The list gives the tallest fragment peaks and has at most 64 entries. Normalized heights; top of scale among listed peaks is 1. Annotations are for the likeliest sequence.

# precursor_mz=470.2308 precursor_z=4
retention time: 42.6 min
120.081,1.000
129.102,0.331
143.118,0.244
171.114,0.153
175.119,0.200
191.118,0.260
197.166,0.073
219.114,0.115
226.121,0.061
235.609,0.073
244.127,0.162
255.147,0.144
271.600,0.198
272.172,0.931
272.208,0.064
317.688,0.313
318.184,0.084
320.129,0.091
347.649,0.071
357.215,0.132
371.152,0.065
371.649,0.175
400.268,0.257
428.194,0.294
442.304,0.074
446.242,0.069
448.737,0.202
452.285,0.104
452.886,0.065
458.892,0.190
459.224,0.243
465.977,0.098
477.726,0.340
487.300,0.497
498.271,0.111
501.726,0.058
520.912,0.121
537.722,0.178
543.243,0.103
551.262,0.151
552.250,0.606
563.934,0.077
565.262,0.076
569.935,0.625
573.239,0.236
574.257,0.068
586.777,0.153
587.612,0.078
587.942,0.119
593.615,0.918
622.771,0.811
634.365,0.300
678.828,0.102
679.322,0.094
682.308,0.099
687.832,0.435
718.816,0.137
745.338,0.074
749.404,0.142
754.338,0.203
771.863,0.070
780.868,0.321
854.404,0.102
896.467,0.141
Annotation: 120.081 is immonium F, 143.118 is a2, 171.114 is b2, 175.119 is y1, 191.118 is int(AF-CO), 219.114 is int(AF), 255.147 is y2-NH3, 272.172 is y2, 317.688 is y5^2, 318.184 is b3, 400.268 is y3, 446.242 is y11^3, 448.737 is y7^2, 465.977 is precursor-NH3^4, 487.300 is y4, 498.271 is y8^2, 520.912 is y13^3, 569.935 is y14^3, 593.615 is y15^3, 634.365 is y5, 745.338 is y12^2, 749.404 is y6, 771.863 is y13-H2O^2, 780.868 is y13^2, 854.404 is y14^2, 896.467 is y7
Match: VAFADPMLVFDFSKPR + a calcium ion in place of two protons (+37.947 Da) (site open) [0.90]
Protein: Methyl-coenzyme M reductase subunit alpha (mcrA, Q6LWZ5) | Location: 514-529 | Observed mass: 1876.894 Da

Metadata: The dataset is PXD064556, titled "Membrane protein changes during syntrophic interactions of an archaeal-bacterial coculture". Organisms in this study: Nitratidesulfovibrio vulgaris str. Hildenborough and Methanococcus maripaludis S2. Sample details: treatment: monoculture; material: whole cells; medium: CCMA medium, anaerobic, 37 °C; time: stationary phase. Cleavage enzyme: trypsin. Acquired on Orbitrap Exploris 480 with HCD.